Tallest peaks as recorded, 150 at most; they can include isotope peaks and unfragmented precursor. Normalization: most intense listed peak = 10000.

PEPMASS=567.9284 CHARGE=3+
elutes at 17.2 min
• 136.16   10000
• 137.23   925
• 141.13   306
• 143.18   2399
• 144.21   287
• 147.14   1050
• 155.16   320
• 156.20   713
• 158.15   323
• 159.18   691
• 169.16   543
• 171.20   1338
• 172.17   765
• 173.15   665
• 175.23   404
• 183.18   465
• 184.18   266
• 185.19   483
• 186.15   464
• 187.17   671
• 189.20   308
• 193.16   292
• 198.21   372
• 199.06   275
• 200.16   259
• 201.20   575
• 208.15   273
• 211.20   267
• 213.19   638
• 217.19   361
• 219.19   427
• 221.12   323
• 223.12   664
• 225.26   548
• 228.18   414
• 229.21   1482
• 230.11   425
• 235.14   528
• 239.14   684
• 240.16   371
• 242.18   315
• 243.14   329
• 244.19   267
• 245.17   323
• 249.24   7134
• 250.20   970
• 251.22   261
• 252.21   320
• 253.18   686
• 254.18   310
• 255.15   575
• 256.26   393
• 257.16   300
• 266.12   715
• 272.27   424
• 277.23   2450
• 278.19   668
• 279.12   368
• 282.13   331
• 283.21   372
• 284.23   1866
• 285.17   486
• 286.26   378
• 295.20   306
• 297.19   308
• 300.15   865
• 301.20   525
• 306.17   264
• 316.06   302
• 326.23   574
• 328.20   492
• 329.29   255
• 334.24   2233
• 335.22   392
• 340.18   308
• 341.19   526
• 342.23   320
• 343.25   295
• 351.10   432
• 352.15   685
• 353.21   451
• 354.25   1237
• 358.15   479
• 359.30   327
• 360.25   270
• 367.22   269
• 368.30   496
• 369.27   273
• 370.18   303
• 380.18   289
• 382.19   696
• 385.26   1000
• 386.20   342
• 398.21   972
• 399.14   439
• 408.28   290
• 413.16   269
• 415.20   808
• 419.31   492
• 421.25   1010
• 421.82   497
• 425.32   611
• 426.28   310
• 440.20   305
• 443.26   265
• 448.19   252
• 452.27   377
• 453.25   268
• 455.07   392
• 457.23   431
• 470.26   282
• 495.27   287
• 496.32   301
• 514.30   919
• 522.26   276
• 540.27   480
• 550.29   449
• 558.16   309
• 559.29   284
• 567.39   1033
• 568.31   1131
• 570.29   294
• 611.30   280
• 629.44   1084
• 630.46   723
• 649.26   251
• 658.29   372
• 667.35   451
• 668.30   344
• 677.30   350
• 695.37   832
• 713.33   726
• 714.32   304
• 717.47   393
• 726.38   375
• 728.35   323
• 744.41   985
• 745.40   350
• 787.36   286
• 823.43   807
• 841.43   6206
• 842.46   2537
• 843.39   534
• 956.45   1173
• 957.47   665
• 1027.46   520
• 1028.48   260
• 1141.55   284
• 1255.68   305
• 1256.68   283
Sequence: YLGIGGNADPDDETHK
Est. probability: 0.99
Modifications: none
Elemental formula: C72H108N20O28
Theoretical neutral mass: 1700.7642 Da
Error: -0.5 ppm
Intensity explained: 42%
Cleavages seen: 12 of 15
From protein: Chitinase-like protein EN03 isoform X1 (LOC413324, A0A7M7IRR6)
Protein positions: 110-125
Measured neutral mass: 1700.763 Da
Peptide ends: one end was not made by the enzyme
Explained peaks: 147.14 y_1 +K; 284.23 y_2 +H; 385.26 y_3 +T; 514.30 y_4 +E; 629.44 y_5 +D; 744.41 y_6 +D; 841.43 y_7 +P; 421.25 y_7(2+); 956.45 y_8 +D; 1027.46 y_9 +A; 1141.55 y_10 +N; 277.23 b_2 +YL; 334.24 b_3 +G; 496.32 y_4-18; 726.38 y_6-18; 823.43 y_7-18; 249.24 a_2; 136.16 imm(Y); 386.20 y_3 13C; 745.40 y_6 13C; 842.46 y_7 13C; 957.47 y_8 13C; 1028.48 y_9 13C

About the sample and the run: Sample origin: Apis mellifera. The sample: material: hemocytes; extract: cell-surface tryptic shaving peptides. The peptides come from proteins digested with trypsin. Acquisition details: instrument Orbitrap Exploris 240, fragmentation HCD. Fragment m/z values are accurate only to about 0.5.